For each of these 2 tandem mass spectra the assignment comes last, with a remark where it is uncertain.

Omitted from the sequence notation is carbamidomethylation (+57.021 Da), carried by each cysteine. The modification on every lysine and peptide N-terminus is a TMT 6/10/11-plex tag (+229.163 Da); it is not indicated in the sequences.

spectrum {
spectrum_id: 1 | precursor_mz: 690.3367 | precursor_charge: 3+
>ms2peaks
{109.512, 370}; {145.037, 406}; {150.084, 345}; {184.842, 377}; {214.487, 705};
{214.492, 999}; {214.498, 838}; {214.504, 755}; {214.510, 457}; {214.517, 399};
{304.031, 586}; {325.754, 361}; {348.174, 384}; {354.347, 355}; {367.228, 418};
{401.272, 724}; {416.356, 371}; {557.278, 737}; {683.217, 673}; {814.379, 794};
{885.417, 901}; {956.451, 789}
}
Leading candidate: HTQTSSGGQAASSHEQAR
Chance of being right: 60%
Identified fragments:
367.228 b(1)
557.278 b(9)²⁺
814.379 y(7)
885.417 y(8)
956.451 y(9)

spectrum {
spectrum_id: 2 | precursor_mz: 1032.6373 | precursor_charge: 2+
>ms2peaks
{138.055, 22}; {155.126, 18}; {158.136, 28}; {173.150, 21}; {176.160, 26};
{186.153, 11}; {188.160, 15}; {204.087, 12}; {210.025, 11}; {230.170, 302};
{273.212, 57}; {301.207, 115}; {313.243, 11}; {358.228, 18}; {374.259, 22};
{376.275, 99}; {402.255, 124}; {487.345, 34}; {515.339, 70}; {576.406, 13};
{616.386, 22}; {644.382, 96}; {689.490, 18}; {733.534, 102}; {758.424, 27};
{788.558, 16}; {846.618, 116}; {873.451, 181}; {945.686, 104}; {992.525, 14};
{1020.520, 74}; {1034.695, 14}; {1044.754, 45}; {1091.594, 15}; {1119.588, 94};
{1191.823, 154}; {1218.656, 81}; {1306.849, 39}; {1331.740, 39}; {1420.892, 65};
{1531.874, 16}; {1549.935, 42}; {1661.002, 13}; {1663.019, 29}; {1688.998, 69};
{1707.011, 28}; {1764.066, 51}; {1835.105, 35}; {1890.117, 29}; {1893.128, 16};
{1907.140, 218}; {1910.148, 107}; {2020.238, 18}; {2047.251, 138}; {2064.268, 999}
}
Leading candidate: ATLENDFVVLKK
Chance of being right: 99%
Order not fixed by the main ion series: none
Identified fragments:
230.170 intact tag
273.212 a(1)
301.207 b(1)
374.259 a(2)
376.275 y(1)
402.255 b(2)
487.345 a(3)
515.339 b(3)
616.386 a(4)
644.382 b(4)
733.534 y(2)
758.424 b(5)
846.618 y(3)
873.451 b(6)
945.686 y(4)
992.525 a(7)
1020.520 b(7)
1044.754 y(5)
1091.594 a(8)
1119.588 b(8)
1191.823 y(6)
1218.656 b(9)
1306.849 y(7)
1331.740 b(10)
1420.892 y(8)
1549.935 y(9)
1661.002 a(11)
1663.019 y(10)
1688.998 b(11)
1764.066 y(11)
2064.268 prec

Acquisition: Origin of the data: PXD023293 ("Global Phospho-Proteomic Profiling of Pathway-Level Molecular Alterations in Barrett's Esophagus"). The sample was taken from Homo sapiens. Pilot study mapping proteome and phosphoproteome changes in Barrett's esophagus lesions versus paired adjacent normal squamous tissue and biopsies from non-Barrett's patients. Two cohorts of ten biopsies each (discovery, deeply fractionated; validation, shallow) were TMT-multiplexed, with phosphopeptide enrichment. Proteolysis was carried out with trypsin. Data acquired on Q Exactive HF-X. Processing: isotope clusters collapsed and converted to charge 1; other peaks left as measured.